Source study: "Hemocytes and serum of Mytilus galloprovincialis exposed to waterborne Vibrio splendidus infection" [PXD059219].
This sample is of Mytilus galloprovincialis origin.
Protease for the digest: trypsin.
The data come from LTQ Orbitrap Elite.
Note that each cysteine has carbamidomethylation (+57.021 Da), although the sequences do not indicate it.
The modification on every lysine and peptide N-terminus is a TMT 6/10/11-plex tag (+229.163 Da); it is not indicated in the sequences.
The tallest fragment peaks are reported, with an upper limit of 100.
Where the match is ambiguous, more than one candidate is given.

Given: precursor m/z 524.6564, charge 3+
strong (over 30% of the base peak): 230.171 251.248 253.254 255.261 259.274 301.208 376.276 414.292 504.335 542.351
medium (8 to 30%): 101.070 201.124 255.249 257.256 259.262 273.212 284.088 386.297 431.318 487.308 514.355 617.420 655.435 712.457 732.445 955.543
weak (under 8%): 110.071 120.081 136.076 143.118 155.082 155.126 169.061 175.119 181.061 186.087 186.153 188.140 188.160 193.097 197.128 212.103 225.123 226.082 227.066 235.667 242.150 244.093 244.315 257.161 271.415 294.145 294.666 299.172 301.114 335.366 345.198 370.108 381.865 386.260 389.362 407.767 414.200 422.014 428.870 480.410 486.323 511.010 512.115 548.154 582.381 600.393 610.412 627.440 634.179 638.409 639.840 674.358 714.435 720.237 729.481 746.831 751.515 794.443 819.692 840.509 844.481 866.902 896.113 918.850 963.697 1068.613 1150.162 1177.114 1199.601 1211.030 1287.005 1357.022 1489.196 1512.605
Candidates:
1. ALQLGQDLQK, high, 99%
PTMs: only the fixed ones
Calculated monoisotopic mass: 1570.9448 Da
Explained intensity: 59%
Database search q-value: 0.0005
Measured neutral mass: 1570.947 Da
Stretches of unproven order: none
Assigned peaks: {"Q immonium": 101.07, "int. GQ": 186.09, "intact tag": 230.17, "int. LQ": 242.15, "int. QD": 244.09, "a1": 273.21, "int. QLG": 299.17, "int. GQD": 301.11, "b1": 301.21, "y1": 376.28, "a2": 386.30, "int. LGQD": 414.20, "b2": 414.29, "y2-H2O": 486.32, "y2-NH3": 487.31, "y2": 504.34, "a3": 514.36, "b3": 542.35, "y3-NH3": 600.39, "y3": 617.42, "a4": 627.44, "b4-NH3": 638.41, "b4": 655.44, "b5": 712.46, "y4-H2O": 714.44, "y4": 732.45, "b6": 840.51, "b7": 955.54}